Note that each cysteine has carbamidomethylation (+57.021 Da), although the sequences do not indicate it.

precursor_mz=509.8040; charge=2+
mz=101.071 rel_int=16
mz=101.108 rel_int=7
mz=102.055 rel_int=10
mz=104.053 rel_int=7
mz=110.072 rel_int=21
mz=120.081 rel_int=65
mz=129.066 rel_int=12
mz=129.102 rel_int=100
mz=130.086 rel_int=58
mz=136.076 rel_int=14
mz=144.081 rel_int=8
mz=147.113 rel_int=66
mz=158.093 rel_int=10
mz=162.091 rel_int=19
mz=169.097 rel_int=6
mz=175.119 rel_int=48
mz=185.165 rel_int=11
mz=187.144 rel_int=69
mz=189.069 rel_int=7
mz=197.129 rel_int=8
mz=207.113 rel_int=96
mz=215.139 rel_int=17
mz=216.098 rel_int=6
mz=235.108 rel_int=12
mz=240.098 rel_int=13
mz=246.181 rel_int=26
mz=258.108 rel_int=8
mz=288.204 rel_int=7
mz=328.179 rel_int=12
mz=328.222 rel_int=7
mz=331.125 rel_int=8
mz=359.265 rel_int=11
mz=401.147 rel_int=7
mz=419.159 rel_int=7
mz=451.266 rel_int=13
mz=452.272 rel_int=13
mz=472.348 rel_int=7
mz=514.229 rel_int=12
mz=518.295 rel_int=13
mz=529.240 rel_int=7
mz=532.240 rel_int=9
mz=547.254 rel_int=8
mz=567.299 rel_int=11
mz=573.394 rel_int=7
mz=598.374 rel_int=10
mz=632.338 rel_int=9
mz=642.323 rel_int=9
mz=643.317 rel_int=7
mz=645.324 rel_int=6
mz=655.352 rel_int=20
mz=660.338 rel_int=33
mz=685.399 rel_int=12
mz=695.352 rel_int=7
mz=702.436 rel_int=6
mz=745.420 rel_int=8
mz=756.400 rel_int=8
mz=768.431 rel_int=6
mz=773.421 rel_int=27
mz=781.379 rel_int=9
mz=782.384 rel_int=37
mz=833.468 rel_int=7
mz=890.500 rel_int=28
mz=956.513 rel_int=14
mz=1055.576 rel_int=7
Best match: KGMETLLVK
Estimated confidence: firm
Modified residues: none
Formula: C45H83N11O13S
Theoretical neutral mass: 1017.5893 Da
Precursor error: +4.1 ppm
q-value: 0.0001
Source protein: Cell wall biogenesis protein phosphatase Ssd1 (gul-1, Q1K842)
Residues the ladder does not order: G2-M3
Assignments: 101.108: a1, 102.055: E immonium, 104.053: M immonium, 129.102: y1-H2O, 130.086: y1-NH3, 147.113: y1, 169.097: b2-NH3, 246.181: y2, 328.222: int(TLL), 359.265: y3, 419.159: int(GMET), 472.348: y4, 529.240: b5-H2O, 547.254: b5, 573.394: y5, 632.338: a6, 642.323: b6-H2O, 643.317: b6-NH3, 660.338: b6, 702.436: y6, 756.400: b7-NH3, 773.421: b7, 890.500: y8

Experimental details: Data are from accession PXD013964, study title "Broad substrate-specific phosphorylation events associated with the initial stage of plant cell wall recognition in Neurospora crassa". The sample under study is from Neurospora crassa. The sample: strain: FGSC 2489; genotype: wild type; medium: Vogel's salts, pre-grown on 2% sucrose; treatment: glucomannodextrins; dose: 2 mM; time: 2 minute. enzyme=trypsin. Tandem mass spectra were obtained on Q Exactive.